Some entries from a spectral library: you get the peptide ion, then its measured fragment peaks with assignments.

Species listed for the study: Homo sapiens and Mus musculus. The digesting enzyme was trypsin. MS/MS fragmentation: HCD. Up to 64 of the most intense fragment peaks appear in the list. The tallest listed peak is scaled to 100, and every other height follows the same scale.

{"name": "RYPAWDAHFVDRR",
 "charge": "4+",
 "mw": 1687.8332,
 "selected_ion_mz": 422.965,
 "mz_array": [110.071, 112.087, 120.080, 129.066, 129.102, 130.065, 136.076, 143.118, 147.113, 157.097, 159.091, 171.113, 173.129, 175.119, 183.148, 185.165, 187.144, 197.130, 205.100, 207.112, 215.139, 216.099, 233.096, 234.631, 235.116, 244.165, 251.152, 261.158, 284.172, 304.133, 315.219, 315.673, 320.171, 331.221, 333.188, 342.189, 348.222, 395.529, 402.247, 413.710, 428.262, 450.246, 450.739, 451.248, 460.266, 468.256, 481.259, 488.257, 506.277, 508.258, 521.833, 529.271, 531.291, 541.348, 551.326, 553.170, 585.816, 609.344, 612.381, 627.322, 628.321, 628.440, 630.336, 632.330],
 "intensity_array": [38, 12, 81, 11, 53, 12, 58, 13, 25, 47, 63, 12, 14, 63, 51, 30, 42, 14, 66, 39, 14, 19, 33, 16, 37, 16, 11, 13, 13, 31, 13, 17, 28, 19, 22, 16, 16, 13, 16, 12, 65, 12, 18, 14, 16, 61, 15, 16, 14, 42, 17, 100, 18, 17, 12, 20, 65, 26, 92, 19, 37, 13, 16, 29],
 "ion": ["imm H", "imm R-NH3", "imm F", "", "", "", "imm Y", "", "", "", "imm W", "", "", "y1", "", "", "", "", "", "", "", "", "", "", "", "", "", "", "", "", "", "", "b2", "y2", "", "", "", "", "", "", "", "", "y7^2", "", "a4", "", "", "b4", "", "y8^2", "", "", "", "", "", "", "", "", "", "", "", "", "", ""]}
Chance of being right: 0.99